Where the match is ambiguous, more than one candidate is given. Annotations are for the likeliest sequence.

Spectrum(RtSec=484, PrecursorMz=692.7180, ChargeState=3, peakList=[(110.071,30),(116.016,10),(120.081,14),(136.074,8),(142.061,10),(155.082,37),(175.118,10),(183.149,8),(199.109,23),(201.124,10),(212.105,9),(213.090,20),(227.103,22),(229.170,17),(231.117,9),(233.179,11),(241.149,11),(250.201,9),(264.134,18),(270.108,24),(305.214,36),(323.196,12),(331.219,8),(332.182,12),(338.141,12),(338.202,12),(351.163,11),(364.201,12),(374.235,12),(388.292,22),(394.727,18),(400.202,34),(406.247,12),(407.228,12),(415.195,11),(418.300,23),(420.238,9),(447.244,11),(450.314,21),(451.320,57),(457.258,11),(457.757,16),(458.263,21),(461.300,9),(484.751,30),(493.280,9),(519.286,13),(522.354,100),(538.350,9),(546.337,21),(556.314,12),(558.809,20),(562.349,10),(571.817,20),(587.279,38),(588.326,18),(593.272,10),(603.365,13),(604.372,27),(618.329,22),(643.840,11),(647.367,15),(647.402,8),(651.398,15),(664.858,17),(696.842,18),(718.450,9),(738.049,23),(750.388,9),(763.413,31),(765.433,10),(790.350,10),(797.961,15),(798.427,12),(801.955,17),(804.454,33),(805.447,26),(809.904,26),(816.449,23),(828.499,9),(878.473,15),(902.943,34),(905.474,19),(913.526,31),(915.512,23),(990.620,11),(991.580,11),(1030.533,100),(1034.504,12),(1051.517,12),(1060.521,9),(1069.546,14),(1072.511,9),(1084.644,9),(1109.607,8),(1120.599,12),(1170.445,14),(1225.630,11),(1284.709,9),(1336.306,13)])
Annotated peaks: y1 +K[TMTpro] at 451.320 | y2 +A at 522.354 | y3 +E at 651.398 | b1 +[TMTpro]-L at 418.300 | b3 +EG at 604.372 | b5 +PD at 816.449 | b6 +V at 915.512 | b7 +D at 1030.533 | y5-NH3++ at 394.727 | y6-H2O++ at 458.263 | b5-H2O at 798.427 | GPD internal at 270.108 | whole tag at 305.214
Peptide call: [TMTpro]-LEGPDVDLQGPEAK[TMTpro] (confident, 99%)
Formula: C79[13C]14H152N18[15N]4O30 | Calculated monoisotopic mass: 2075.1396 Da | Share of listed intensity explained: 27% | Bond coverage: 8 of 13 | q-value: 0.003 | Source protein: Neuroblast differentiation-associated protein AHNAK (AHNAK, Q09666) | Position in protein: 5217-5230 | Precursor neutral mass: 2075.132 Da | Order taken from the database: E2-G3, P4-D5, L8-P11

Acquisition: The biological source of the sample is Homo sapiens. Experimental condition: run type: fraction series; material: spinal cord tissue; extract: high-pH reversed-phase peptide fraction; fraction: 58. The digest was prepared with trypsin. Fragmentation was carried out by HCD, with Orbitrap Astral as the instrument.